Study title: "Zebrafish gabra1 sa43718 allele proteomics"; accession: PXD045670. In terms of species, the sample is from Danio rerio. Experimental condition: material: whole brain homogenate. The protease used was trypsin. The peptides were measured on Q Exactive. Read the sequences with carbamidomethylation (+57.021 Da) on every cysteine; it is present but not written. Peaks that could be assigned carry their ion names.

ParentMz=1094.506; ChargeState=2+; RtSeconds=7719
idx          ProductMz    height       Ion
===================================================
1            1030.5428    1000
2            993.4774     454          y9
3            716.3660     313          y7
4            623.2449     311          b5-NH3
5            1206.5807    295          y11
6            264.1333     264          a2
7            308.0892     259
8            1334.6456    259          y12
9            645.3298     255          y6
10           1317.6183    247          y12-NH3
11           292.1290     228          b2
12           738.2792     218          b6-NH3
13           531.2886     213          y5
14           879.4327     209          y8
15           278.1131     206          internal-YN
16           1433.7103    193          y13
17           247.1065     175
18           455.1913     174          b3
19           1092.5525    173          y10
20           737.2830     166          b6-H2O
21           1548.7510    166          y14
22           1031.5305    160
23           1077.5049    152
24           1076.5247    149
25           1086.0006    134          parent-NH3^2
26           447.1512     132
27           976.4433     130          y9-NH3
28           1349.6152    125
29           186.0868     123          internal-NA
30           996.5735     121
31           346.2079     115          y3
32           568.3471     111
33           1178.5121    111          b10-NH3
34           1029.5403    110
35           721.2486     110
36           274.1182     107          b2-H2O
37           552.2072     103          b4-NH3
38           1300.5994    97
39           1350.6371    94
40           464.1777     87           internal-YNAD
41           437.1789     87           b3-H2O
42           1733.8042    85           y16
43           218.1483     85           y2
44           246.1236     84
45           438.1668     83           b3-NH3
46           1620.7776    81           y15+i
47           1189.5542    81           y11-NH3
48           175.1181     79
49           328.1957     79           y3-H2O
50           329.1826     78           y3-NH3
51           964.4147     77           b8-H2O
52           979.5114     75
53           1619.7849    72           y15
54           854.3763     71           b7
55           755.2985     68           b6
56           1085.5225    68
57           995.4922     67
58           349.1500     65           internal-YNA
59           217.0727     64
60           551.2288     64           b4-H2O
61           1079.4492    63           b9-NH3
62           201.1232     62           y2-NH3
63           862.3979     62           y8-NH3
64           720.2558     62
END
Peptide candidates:
#1 QYYNADVQNVNYANGQQAK 0.99
Modified residues: none
Formula: C94H138N28O33
Monoisotopic mass: 2186.9981 Da
Intensity explained: 66%
Protein: Serpin peptidase inhibitor, clade A (Alpha-1 antiproteinase, antitrypsin), member 10a precursor (serpina10a, A4IG87)
Order not fixed by the main ion series: Q1-Y2, G15-Q16, A18-K19